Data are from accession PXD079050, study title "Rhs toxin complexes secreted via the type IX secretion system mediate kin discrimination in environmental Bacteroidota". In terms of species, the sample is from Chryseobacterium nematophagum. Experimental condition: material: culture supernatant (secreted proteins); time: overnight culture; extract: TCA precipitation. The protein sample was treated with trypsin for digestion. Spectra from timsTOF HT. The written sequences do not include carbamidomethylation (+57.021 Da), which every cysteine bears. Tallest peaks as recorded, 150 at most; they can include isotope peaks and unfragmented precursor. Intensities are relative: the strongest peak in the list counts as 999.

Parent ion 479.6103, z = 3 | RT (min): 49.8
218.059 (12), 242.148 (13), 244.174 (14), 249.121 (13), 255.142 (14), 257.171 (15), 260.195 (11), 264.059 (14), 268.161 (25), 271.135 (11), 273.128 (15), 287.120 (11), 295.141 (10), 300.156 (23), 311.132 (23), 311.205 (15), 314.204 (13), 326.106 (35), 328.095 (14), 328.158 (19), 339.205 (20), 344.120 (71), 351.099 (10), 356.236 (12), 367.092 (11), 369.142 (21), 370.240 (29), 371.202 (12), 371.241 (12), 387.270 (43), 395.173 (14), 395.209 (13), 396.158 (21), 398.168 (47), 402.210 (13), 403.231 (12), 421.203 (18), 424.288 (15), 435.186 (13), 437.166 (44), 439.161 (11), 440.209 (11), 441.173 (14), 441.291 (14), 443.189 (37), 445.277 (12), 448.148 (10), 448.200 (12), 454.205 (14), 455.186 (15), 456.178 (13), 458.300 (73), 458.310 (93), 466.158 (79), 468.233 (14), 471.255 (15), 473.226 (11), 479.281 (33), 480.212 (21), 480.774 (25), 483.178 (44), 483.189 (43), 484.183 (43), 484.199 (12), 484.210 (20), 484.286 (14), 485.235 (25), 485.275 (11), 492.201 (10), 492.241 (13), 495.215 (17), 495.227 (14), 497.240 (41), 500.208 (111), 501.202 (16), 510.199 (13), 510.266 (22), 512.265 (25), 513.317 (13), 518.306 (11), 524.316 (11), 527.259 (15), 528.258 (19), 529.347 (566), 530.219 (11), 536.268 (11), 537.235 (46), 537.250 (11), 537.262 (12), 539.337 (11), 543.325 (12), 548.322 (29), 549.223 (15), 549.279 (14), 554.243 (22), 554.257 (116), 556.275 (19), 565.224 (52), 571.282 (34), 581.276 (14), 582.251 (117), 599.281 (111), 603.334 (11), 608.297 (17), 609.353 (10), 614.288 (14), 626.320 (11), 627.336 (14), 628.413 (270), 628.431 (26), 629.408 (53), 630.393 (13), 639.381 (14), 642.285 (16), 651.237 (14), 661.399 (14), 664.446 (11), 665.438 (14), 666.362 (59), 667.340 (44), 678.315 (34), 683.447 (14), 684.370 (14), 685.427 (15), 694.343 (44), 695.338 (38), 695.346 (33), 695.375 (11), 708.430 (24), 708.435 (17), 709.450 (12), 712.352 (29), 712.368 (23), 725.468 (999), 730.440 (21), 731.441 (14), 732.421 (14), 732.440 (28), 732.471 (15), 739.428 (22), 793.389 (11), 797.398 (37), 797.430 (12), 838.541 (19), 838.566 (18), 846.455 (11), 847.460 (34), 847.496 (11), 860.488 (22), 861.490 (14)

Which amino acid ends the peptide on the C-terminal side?
It is arginine (R).

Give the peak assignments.
387.27: y3 +LVR | 458.31: y4 +A | 529.35: y5 +A | 628.41: y6 +V | 725.47: y7 +P | 838.54: y8 +I | 344.12: b3 +NND | 443.19: b4 +V | 500.21: b5 +G | 599.28: b6 +V | 712.37: b7 +I | 370.24: y3-17 | 441.29: y4-17 | 708.44: y7-17 | 326.11: b3-18 | 483.18: b5-17 | 581.28: b6-18 | 582.25: b6-17 | 694.34: b7-18 | 695.34: b7-17 | 571.28: a6 | 684.37: a7 | 242.15: internal-VAA | 339.21: internal-PVAA | 371.24: y3-17 13C | 695.35: b7-18 13C

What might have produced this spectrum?
NNDVGVIPVAALVR (99%)

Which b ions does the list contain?
b3, b4, b5, b6 and b7.

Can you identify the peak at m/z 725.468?
Identity of m/z 725.468: y7 - the last 7 residues (PVAALVR), charge 1+.

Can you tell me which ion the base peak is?
The ion observed at m/z 725.468 is y7. It represents the last 7 residues (PVAALVR), charge 1+.

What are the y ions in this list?
y3, y4, y5, y6, y7 and y8.